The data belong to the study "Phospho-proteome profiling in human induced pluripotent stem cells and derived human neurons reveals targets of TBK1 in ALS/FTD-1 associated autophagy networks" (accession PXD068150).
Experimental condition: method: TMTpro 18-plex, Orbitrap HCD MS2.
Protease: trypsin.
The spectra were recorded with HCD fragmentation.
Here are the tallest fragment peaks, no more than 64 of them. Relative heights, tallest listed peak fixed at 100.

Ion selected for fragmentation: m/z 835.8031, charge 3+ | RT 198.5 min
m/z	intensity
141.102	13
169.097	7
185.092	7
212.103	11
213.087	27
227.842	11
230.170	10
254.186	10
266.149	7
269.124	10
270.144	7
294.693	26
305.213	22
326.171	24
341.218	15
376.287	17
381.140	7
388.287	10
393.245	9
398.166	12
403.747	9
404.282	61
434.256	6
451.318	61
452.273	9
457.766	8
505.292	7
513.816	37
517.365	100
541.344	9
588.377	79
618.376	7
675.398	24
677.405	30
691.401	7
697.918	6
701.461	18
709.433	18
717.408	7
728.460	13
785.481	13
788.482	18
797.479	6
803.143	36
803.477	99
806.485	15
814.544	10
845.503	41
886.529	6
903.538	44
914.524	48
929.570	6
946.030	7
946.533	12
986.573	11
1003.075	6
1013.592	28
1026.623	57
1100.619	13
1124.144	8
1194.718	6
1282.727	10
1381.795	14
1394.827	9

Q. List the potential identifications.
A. [TMTpro]-VLPNGEVSLS[Phospho]VPDLIHK[TMTpro]
Estimated confidence: 98%

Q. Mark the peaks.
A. 185.092 [internal PD-CO] | 212.103 [internal PN] | 213.087 [internal PD] | 269.124 [internal PNG] | 294.693 [y2^2] | 305.213 [whole tag] | 326.171 [internal PDL] | 376.287 [a1] | 398.166 [internal PNGE] | 404.282 [b1] | 451.318 [y1] | 513.816 [y6^2] | 517.365 [b2] | 588.377 [y2] | 697.918 [y10-H3PO4^2] | 701.461 [y3] | 728.460 [b4] | 785.481 [b5] | 803.143 [prec-H3PO4^3] | 803.477 [prec-H3PO4^3 M+1] | 814.544 [y4] | 886.529 [a6] | 914.524 [b6] | 929.570 [y5] | 946.030 [y15-H3PO4^2] | 946.533 [y15-H3PO4^2 M+1] | 1013.592 [b7] | 1026.623 [y6] | 1100.619 [b8] | 1194.718 [y8-H3PO4] | 1282.727 [b10-H3PO4] | 1381.795 [b11-H3PO4] | 1394.827 [y10-H3PO4]

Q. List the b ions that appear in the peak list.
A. b1, b2, b4, b5, b6, b7 and b8.

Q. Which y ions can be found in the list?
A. y1, y2, y3, y4, y5 and y6.

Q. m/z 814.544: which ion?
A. The peak at m/z 814.544 belongs to y4, i.e. the last 4 residues (LIHK), charge 1+.

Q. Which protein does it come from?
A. Uncharacterized protein C1orf226 (C1orf226, A1L170), residues 189 to 205.